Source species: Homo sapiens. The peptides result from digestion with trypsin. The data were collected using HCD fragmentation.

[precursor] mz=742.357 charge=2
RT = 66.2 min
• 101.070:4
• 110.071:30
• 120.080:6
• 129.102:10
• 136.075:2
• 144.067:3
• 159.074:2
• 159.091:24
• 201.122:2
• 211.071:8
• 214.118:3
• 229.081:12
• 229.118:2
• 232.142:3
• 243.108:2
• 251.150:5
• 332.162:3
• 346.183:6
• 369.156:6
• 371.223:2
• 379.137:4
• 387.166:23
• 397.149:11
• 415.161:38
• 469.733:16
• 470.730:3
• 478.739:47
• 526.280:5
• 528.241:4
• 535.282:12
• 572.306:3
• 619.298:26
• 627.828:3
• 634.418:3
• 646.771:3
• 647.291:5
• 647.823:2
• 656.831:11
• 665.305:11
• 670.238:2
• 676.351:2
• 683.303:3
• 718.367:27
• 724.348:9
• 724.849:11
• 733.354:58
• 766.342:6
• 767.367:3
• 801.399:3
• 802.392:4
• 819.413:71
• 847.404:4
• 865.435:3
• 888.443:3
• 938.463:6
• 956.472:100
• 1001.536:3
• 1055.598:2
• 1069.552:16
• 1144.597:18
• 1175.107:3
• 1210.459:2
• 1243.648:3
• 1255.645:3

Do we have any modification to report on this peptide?
Yes, it bears acetylation on the N-terminus and carbamidomethylation on C8.

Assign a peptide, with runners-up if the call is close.
[Acetyl]-EGWIHTVC[Carbamidomethyl]INGR, 99%

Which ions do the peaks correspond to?
110.07: imm H; 144.07: a1; 159.09: imm W; 201.12: int. TV; 211.07: b2-H2O; 229.08: b2; 232.14: y2; 251.15: int. IH; 346.18: y3; 387.17: a3; 397.15: b3-H2O; 415.16: b3; 469.73: y8-H2O^2; 478.74: y8^2; 526.28: y9-H2O^2; 528.24: b4; 535.28: y9^2; 619.30: y5; 647.29: b5-H2O; 647.82: y11-H2O^2; 656.83: y11^2; 665.31: b5; 718.37: y6; 733.35: p-H2O^2; 766.34: b6; 801.40: y7-H2O; 802.39: y7-NH3; 819.41: y7; 847.40: b7-H2O; 938.46: y8-H2O; 956.47: y8; 1069.55: y9; 1255.65: y10